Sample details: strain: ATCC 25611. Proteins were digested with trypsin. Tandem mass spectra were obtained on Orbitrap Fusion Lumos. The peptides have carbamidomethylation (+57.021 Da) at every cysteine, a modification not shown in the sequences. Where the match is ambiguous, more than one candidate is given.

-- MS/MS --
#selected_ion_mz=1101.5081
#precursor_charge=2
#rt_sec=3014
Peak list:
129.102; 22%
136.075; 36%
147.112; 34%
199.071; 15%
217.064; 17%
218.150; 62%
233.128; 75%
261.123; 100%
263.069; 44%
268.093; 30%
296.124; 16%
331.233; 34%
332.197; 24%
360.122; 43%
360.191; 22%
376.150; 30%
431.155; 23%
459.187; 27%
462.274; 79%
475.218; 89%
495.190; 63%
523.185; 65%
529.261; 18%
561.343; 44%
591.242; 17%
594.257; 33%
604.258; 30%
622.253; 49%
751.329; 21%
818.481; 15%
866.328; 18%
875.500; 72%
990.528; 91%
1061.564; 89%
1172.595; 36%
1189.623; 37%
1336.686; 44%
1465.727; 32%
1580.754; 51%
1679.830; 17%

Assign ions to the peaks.
147.112 is y1 +K; 218.150 is y2 +A; 331.233 is y3 +I; 462.274 is y4 +M; 561.343 is y5 +V; 818.481 is y8 +GSL; 875.500 is y9 +G; 990.528 is y10 +N[Deamidated]; 1061.564 is y11 +A; 1189.623 is y12 +Q; 1336.686 is y13 +F; 1465.727 is y14 +E; 1580.754 is y15 +D; 1679.830 is y16 +V; 263.069 is b2 +M[Oxidation]D; 360.122 is b3 +P; 523.185 is b4 +Y; 622.253 is b5 +V; 866.328 is b7 +DE; 129.102 is y1-H2O; 1172.595 is y12-NH3; 199.071 is b2-CH4SO; 296.124 is b3-CH4SO; 459.187 is b4-CH4SO; 495.190 is a4; 594.257 is a5; 233.128 is int(PY-CO); 261.123 is int(PY); 360.191 is int(PYV); 376.150 is int(DPY); 475.218 is int(DPYV); 604.258 is int(PYVDE); 751.329 is int(PYVDEF); 136.075 is imm Y

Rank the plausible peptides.
M[Oxidation]DPYVDEFQAN[Deamidated]GGSLVMIAK (confidence 0.99)

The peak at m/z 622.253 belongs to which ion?
m/z 622.253 corresponds to b5, i.e. the first 5 residues (MDPYV), charge 1+.